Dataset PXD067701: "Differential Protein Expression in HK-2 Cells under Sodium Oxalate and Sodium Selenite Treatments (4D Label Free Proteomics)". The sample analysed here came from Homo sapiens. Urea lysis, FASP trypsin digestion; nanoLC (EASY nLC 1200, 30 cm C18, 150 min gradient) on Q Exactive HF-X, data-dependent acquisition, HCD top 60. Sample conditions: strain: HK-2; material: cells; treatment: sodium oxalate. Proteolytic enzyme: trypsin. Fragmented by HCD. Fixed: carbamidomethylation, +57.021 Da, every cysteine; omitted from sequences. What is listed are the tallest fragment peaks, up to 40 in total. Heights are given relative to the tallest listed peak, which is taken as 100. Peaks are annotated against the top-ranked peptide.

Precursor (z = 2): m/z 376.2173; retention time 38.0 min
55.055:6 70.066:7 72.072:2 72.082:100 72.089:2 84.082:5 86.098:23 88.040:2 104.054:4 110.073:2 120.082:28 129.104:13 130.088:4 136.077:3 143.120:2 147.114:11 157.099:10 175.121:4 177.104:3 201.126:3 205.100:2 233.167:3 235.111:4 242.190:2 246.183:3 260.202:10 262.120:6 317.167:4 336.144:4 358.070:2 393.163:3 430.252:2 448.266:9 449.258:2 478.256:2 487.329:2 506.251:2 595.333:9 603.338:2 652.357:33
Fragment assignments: [(147.114, "y1 +K"), (260.202, "y2 +L"), (448.266, "y4 +GM"), (595.333, "y5 +F"), (652.357, "y6 +G"), (157.099, "b2 +VG"), (130.088, "y1-NH3"), (242.190, "y2-H2O"), (430.252, "y4-H2O"), (129.104, "a2"), (177.104, "internal GF-CO"), (205.100, "internal GF"), (262.120, "internal GFG"), (336.144, "internal FGM"), (393.163, "internal GFGM"), (72.082, "imm(V)"), (84.082, "imm(K-NH3)"), (86.098, "imm(L/I)"), (104.054, "imm(M)"), (120.082, "imm(F)")]
Candidates, best first:
  VGFGMLK (99%)
Mods: none
Calculated monoisotopic mass: 750.4098 Da
Precursor error: +13.6 ppm
Bonds covered: 5 of 6
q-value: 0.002
Peptide ends: one end was not made by the enzyme